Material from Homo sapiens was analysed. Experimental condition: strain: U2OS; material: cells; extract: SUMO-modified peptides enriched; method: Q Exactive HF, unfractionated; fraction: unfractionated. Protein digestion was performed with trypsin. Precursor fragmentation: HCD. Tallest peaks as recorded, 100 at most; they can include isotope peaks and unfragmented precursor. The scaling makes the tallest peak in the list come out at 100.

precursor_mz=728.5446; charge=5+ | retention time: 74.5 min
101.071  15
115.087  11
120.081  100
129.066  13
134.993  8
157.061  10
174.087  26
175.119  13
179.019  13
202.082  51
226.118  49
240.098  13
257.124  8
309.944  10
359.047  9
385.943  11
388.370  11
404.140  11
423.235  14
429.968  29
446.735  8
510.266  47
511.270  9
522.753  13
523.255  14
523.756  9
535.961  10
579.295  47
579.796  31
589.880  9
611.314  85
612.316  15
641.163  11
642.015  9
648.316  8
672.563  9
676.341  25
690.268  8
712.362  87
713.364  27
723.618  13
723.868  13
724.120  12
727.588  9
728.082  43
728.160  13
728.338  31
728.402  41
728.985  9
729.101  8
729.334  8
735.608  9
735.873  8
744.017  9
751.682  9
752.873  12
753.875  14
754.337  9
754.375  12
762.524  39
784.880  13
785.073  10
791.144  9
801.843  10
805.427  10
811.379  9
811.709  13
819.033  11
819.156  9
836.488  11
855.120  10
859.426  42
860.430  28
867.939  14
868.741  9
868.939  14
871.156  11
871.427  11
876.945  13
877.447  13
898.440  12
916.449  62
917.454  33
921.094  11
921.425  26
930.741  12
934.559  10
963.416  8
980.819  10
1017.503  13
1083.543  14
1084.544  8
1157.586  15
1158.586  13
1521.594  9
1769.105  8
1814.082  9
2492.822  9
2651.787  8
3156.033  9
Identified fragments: Q immonium at 101.071, F immonium at 120.081, a2 at 174.087, y1 at 175.119, b2 at 202.082, GPA internal at 226.118, AAGG internal at 257.124, b4 at 404.140, y3 at 423.235, y4 at 510.266, y4 13C at 511.270, y5 at 611.314, y5 13C at 612.316, b7 at 690.268, y6 at 712.362, y6 13C at 713.364, y7 at 859.426, y7 13C at 860.430, y8-H2O at 898.440, y8 at 916.449, y8 13C at 917.454, y9 at 1017.503, y21++ at 1157.586
Candidates, best first: {"NSSDQSASGPAAGGHHQPLHQSPLSATTGFTTSTFR via the M+1 peak": "85%", "something else": "15%"}
Chemical formula: C153H233N49O55
Backbone bonds with an ion: 12 of 35
Protein's organism: Homo sapiens
Observed mass: 3637.687 Da (M+1 peak)